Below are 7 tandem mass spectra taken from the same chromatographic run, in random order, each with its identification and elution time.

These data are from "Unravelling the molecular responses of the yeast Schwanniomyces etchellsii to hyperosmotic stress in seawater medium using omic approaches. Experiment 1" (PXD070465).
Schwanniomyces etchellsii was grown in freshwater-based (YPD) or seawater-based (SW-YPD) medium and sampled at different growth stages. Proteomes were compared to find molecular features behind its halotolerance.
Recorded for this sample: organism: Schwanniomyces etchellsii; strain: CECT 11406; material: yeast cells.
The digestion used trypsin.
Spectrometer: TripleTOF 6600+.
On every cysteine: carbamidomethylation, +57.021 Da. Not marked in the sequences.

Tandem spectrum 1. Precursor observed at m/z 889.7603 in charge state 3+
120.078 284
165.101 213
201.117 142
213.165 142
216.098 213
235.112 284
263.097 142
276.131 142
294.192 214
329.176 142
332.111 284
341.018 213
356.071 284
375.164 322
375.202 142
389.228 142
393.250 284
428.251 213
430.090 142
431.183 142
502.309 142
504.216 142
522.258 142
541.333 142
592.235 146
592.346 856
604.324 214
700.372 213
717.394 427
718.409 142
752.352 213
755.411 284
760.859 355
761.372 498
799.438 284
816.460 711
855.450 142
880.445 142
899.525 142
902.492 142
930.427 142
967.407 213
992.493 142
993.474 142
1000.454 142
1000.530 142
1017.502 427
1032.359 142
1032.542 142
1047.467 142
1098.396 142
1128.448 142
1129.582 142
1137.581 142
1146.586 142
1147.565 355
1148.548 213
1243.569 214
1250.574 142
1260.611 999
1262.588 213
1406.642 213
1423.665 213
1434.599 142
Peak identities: immonium F at 120.078, internal-SQ at 216.098, b2 at 276.131, internal-TDD at 332.111, internal-PYN at 375.164, internal-QVF at 375.202, y3 at 393.250, internal-SQIV at 428.251, y5 at 592.346, b6-NH3 at 700.372, b6 at 717.394, y12-NH3^2 at 752.352, y6 at 755.411, y12^2 at 760.859, b7-NH3 at 799.438, b7 at 816.460, y7 at 902.492, y8 at 1017.502, b9 at 1032.542, b10 at 1147.565, y10-NH3 at 1243.569, y10 at 1260.611, y11-NH3 at 1406.642, y11 at 1423.665
Peptide call: FQLSQIVTDDPYNEDFYAQVFK
Probability: 99%
tR = 38.6 min

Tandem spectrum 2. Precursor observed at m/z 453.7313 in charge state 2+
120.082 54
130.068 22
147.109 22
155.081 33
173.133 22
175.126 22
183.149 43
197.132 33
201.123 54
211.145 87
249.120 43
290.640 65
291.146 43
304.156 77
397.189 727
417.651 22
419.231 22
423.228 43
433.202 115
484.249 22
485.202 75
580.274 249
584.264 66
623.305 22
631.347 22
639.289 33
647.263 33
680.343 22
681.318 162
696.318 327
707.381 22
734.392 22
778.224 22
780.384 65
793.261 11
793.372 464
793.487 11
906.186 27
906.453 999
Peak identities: immonium F at 120.082, internal-PG at 155.081, a2 at 183.149, b2 at 211.145, y7^2 at 397.189, y3 at 423.228, b5 at 484.249, y5 at 639.289, internal-PGSEFE at 647.263, y6 at 696.318, y7 at 793.372, p at 906.453
Peptide call: LPGSEFEK
Probability: 95%
tR = 12.0 min

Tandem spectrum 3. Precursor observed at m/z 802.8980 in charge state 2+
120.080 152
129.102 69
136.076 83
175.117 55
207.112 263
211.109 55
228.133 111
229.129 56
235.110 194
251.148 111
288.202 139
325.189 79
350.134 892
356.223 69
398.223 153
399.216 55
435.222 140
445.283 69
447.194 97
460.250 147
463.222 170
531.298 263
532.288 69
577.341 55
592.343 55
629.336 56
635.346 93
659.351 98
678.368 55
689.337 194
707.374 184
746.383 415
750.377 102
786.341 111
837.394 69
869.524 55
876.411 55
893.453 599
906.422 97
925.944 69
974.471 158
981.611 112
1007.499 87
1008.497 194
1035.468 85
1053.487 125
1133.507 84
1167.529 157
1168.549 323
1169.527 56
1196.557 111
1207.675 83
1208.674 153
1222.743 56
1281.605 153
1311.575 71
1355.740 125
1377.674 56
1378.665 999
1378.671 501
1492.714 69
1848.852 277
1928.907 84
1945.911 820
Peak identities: immonium F at 120.080, y1-H2O at 129.102, b2-NH3 at 211.109, b2 at 228.133, b3 at 325.189, y4 at 445.283, y5 at 592.343, y11^2 at 689.337, y6 at 707.374, y7 at 893.453, y8 at 1007.499, y9 at 1167.529, y11 at 1377.674
Peptide call: INPLCNWDFAQVK
Probability: 99%
tR = 30.1 min

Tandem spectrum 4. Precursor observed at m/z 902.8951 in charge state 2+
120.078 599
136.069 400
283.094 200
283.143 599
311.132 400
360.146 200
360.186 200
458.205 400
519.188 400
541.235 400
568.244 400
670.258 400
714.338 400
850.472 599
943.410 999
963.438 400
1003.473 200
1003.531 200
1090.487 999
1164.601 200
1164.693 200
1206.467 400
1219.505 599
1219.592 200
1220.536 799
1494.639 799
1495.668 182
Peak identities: immonium F at 120.078, a2 at 283.143, b2 at 311.132, b3 at 458.205, b4-H2O at 568.244, y6 at 714.338, y8 at 943.410, y9 at 1090.487, b9 at 1206.467, y10 at 1219.505, y12 at 1494.639
Peptide call: YFFQEFDNDFGTFK
Probability: 99%
tR = 35.1 min

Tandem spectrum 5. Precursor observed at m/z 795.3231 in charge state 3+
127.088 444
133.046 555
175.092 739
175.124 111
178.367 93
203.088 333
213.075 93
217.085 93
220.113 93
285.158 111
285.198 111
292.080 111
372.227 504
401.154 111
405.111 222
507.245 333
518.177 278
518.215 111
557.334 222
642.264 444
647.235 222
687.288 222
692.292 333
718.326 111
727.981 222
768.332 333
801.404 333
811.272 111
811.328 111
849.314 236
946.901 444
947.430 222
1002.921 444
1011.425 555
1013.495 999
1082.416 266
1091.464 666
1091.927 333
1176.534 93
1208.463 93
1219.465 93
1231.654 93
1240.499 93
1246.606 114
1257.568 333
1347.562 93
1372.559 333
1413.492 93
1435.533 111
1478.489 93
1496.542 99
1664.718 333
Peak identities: a2 at 175.092, b2 at 203.088, internal-MC at 292.080, y3 at 372.227, internal-CED at 405.111, y9^2 at 507.245, y5 at 557.334, y13^2 at 768.332, y7 at 801.404, b7 at 849.314, y16^2 at 946.901, y17-NH3^2 at 1002.921, y17^2 at 1011.425, y9 at 1013.495, y18-H2O^2 at 1082.416, y18^2 at 1091.464, y11 at 1257.568, y14 at 1664.718
Peptide call: AMCEDLEYDDEPDDEGKPQK
Probability: 99%
tR = 14.0 min

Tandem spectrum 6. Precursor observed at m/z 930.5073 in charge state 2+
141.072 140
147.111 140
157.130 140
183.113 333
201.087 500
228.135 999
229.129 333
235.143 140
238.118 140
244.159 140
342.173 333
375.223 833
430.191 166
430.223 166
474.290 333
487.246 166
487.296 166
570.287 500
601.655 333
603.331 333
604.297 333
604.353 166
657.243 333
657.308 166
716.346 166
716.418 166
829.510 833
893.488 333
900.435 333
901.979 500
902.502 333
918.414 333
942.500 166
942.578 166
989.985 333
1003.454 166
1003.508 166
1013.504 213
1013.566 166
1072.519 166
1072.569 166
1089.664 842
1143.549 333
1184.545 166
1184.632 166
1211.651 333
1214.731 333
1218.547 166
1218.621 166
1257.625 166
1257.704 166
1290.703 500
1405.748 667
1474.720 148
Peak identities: y1 at 147.111, b2 at 228.135, b4 at 342.173, y3 at 375.223, internal-LDSN at 430.191, y4 at 474.290, b6 at 570.287, y5 at 603.331, b7 at 657.308, y6 at 716.418, y7 at 829.510, b9-H2O at 900.435, b9 at 918.414, y8 at 942.578, b10-H2O at 1013.504, y9 at 1089.664, b12 at 1257.704, y12 at 1405.748
Peptide call: NLGGLDSNFLLLEVLDK
Probability: 99%
tR = 41.6 min

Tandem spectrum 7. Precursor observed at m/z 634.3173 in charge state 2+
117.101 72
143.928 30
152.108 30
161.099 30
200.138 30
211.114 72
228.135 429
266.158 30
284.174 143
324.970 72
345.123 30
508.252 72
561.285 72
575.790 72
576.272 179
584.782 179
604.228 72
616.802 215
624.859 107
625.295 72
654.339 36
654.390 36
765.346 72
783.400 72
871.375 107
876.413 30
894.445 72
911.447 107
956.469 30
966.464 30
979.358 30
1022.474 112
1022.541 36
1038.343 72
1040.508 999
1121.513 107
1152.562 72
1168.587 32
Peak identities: a2 at 200.138, b2 at 228.135, y2 at 284.174, internal-QEIH at 508.252, y9-NH3^2 at 576.272, y9^2 at 584.782, y6 at 783.400, b7 at 871.375, y7-NH3 at 894.445, y7 at 911.447, b8-H2O at 966.464, y8-H2O at 1022.474, y8 at 1040.508, b9 at 1121.513
Peptide call: VQEQEQEIHK
Probability: 99%
tR = 4.9 min